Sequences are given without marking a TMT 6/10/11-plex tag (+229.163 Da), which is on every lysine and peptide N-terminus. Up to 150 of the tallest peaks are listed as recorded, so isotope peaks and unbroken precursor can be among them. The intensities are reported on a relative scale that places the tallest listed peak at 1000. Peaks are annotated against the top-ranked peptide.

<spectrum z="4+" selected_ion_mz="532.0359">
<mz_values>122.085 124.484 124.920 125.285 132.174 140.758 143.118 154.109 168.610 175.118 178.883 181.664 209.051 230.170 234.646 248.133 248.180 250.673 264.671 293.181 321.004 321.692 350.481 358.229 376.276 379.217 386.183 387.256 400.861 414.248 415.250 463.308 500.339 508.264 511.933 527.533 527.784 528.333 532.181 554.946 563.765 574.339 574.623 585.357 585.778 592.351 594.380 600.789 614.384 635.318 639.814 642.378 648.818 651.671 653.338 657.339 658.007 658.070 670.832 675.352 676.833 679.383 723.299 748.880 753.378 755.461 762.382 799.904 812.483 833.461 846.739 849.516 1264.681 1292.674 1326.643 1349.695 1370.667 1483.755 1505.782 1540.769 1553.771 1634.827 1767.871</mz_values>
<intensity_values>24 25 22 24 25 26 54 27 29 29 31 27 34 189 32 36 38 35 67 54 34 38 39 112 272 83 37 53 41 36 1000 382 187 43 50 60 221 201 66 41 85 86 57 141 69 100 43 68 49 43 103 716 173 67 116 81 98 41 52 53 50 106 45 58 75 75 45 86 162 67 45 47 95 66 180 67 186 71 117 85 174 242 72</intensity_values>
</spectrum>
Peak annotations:
230.17,whole tag
358.23,b2
376.28,y1
387.26,a3
415.25,b3
463.31,y2
500.34,a4
527.53,parent-H2O++++
527.78,parent-NH3++++
528.33,b4
574.34,y3-H2O
585.36,b5
592.35,y3
600.79,y9++
614.38,a6
642.38,b6
648.82,y10-NH3++
676.83,y11-H2O++
679.38,y4
755.46,b7
762.38,y13-NH3++
812.48,b8
833.46,y6
1264.68,a12
1292.67,b12
1349.70,b13
1370.67,y11
1483.76,y12
1540.77,y13
Top hit: GAGIGGLGITVEGPSESK and a calcium ion in place of two protons (+37.947 Da), position not fixed by the fragments (90%)
Protein's organism: Canis lupus

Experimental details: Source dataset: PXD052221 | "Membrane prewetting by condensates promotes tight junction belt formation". Organism of origin: Canis lupus familiaris. Sample conditions: strain: MDCK-II. Digest: trypsin. Instrument used: Orbitrap Fusion Lumos.